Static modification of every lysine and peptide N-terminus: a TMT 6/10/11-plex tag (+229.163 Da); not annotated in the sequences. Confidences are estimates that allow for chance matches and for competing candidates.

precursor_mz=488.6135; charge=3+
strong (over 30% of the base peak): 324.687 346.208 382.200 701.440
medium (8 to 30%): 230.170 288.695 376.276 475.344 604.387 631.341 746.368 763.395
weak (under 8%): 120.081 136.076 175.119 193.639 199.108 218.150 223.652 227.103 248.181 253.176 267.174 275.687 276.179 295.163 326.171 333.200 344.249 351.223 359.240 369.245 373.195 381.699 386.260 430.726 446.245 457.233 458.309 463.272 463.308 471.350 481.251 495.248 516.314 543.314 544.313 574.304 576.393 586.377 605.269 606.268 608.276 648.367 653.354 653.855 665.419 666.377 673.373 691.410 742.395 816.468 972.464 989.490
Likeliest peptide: RFDDPEVK [confident]
Mods: only the fixed ones
Elemental formula: C60[13C]8H108N14[15N]2O19
Calculated mass: 1462.8186 Da
Mass error: +0.1 ppm
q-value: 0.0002
Organism: Drosophila melanogaster
Observed mass: 1462.819 Da
Residues whose order the peaks leave open: none
Fragment assignments: b4 2+ 382.200, b3 2+ 324.687, y4 701.440, y1 376.276, y2 475.344, whole tag 230.170, b4-NH3 746.368, b4 763.395, y3 604.387, b3-NH3 631.341, b1 2+ 193.639, b2-NH3 516.314, y3-H2O 586.377, internal PE 227.103, b3 648.367, b6 2+ 495.248, b4-H2O 2+ 373.195, b6 989.490, y5 816.468, internal PE-CO 199.108, immonium F 120.081, b6-NH3 972.464, y4 2+ 351.223, b5 2+ 430.726, b2 2+ 267.174, internal PEV 326.171

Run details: The material is from Drosophila melanogaster. Experimental condition: run type: fraction series; strain: w1118; material: thorax (skeletal muscle), male; mixed conditions: age 1 week and 8 weeks; fraction: 12. Digest: trypsin. Instrument: Orbitrap Fusion; fragmentation: HCD.